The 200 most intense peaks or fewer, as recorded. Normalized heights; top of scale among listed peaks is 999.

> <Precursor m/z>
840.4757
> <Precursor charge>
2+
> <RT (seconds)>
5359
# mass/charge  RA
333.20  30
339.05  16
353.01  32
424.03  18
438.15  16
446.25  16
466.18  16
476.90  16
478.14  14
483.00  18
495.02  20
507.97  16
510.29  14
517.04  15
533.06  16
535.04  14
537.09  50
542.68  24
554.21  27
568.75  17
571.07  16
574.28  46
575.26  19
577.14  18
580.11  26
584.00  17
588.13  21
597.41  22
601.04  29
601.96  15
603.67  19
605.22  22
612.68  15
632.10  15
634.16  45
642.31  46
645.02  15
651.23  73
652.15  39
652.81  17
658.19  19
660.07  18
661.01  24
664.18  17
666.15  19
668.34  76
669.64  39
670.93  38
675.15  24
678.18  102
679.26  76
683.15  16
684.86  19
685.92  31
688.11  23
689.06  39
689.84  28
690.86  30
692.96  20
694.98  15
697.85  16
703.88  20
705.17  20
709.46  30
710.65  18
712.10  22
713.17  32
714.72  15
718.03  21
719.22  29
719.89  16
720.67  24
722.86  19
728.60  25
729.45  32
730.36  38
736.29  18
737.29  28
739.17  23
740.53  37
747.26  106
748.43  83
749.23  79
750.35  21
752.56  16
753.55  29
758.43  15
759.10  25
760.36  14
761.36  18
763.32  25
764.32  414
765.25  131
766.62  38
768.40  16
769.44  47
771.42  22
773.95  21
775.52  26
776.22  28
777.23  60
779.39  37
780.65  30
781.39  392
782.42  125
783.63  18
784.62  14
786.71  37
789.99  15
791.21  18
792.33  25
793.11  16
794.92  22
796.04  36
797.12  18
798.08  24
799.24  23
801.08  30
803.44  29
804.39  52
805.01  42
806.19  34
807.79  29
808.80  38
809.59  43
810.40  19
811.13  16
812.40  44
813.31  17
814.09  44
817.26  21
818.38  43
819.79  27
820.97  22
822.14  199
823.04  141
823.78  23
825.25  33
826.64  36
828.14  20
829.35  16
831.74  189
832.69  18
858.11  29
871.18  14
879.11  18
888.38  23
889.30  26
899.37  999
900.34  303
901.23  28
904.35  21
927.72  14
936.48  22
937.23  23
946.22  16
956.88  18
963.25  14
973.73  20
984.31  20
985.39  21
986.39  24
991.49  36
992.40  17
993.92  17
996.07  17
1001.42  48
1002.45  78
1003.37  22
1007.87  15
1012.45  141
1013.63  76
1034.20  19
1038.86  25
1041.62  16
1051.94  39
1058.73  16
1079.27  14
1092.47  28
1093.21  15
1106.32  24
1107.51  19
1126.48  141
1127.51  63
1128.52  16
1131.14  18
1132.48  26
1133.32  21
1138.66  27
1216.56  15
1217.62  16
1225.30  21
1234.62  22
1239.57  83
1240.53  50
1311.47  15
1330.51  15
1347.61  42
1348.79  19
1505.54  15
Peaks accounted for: 333.20 (y3 +SAR); 574.28 (y5 +QL); 899.37 (y8 +PLD); 1012.45 (y9 +I); 1126.48 (y10 +N); 1239.57 (y11 +L); 554.21 (b6); 668.34 (b7 +N); 781.39 (b8 +I); 991.49 (b10 +PL); 1234.62 (b12 +DQ); 1347.61 (b13 +L); 353.01 (b4-NH3); 651.23 (b7-NH3); 763.32 (b8-H2O); 764.32 (b8-NH3); 575.26 (y5+i); 652.15 (b7-NH3+i); 765.25 (b8-NH3+i); 782.42 (b8+i); 900.34 (y8+i); 992.40 (b10+i); 1013.63 (y9+i); 1127.51 (y10+i); 1240.53 (y11+i); 1348.79 (b13+i)
What it could be:
1. ALANALNIPLDQLSAR 99%
Modifications: none
Formula: C73H126N22O23
Explained intensity: 41%
Backbone bonds with an ion: 8 of 15
Species: Escherichia coli
Neutral mass: 1678.937 Da
Stretches of unproven order: A1-A5, P9-L10, S14-R16

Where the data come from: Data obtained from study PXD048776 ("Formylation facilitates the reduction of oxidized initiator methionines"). The material is from Escherichia coli. Conditions of this sample: method: C18 nanoLC, Orbitrap Fusion Lumos, positive mode, DDA CID. Cleavage enzyme: trypsin. Fragmentation type: CID. MS2 resolution: low (0.5 m/z tolerance).